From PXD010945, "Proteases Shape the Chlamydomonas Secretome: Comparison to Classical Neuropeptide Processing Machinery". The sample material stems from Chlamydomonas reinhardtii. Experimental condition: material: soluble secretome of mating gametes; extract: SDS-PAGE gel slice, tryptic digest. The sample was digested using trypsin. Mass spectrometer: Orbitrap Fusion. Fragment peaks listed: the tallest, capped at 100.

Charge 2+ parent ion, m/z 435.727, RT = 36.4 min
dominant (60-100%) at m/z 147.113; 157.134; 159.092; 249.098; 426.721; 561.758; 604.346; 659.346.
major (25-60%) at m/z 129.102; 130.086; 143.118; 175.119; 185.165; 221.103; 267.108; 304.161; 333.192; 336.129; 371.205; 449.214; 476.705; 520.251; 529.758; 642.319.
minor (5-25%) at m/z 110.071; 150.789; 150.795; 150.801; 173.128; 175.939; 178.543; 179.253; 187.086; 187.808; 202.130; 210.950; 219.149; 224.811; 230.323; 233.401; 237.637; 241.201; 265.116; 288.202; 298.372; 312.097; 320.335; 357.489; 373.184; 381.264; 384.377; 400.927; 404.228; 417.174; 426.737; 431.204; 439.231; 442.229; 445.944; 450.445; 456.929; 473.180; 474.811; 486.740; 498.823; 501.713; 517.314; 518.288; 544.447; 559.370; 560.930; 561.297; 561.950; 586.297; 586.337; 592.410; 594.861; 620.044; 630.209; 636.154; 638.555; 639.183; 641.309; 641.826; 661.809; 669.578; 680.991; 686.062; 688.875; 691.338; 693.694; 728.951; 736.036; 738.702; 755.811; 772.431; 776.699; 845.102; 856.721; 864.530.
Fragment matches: y1 +K at 147.113, y2 +W at 333.192, y3 +A at 404.228, y4 +L at 517.314, y5 +S at 604.346, y6²⁺ +H at 371.205, b2 +EH at 267.108, y1-H2O at 129.102, y1-NH3 at 130.086, y5-H2O at 586.337, b2-H2O at 249.098, b3-H2O at 336.129, b4-H2O at 449.214, b5-H2O at 520.251, precursor-H2O²⁺ at 426.721, immonium H at 110.071, immonium W at 159.092
Top hit: EHSLAWK, 99%
Matched intensity: 32%; Cleavages seen: 6 of 6; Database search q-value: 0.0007; Protein match: phosphoribosylamine--glycine ligase (CHLRE_18g749497v5, A0A2K3CNK2); Position in protein: 44-50